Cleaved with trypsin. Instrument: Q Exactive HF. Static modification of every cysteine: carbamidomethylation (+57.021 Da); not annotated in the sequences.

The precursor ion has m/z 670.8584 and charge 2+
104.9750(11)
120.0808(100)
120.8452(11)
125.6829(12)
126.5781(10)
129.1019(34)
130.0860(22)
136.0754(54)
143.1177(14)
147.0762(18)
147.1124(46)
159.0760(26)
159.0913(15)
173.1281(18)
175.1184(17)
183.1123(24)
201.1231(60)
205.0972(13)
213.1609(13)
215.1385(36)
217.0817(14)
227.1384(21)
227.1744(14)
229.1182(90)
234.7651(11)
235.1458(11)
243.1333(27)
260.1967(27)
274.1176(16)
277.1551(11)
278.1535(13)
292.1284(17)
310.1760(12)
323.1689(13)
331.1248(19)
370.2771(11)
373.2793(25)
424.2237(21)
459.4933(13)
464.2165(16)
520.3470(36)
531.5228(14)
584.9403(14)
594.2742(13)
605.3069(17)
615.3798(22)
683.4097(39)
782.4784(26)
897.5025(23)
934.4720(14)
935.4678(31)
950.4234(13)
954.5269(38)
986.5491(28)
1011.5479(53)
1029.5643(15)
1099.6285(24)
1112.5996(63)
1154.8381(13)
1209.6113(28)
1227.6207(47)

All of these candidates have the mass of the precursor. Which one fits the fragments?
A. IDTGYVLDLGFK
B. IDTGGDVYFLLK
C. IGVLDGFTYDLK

B
The matched b and y ions number 6 for A, 12 for B and 3 for C.

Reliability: confident
What each peak is: 147.1124 = y1, 260.1967 = y2, 373.2793 = y3, 520.3470 = y4, 683.4097 = y5, 782.4784 = y6, 897.5025 = y7, 954.5269 = y8, 1011.5479 = y9, 1112.5996 = y10, 1227.6207 = y11, 229.1182 = b2, 129.1019 = y1-H2O, 130.0860 = y1-NH3, 1209.6113 = y11-H2O, 605.3069 = y11-H2O++, 950.4234 = b9-H2O, 201.1231 = a2, 159.0760 = int(TG), 217.0817 = int(DT), 227.1744 = int(LL), 331.1248 = int(DTGG), 424.2237 = int(YFL), 120.0808 = imm F, 136.0754 = imm Y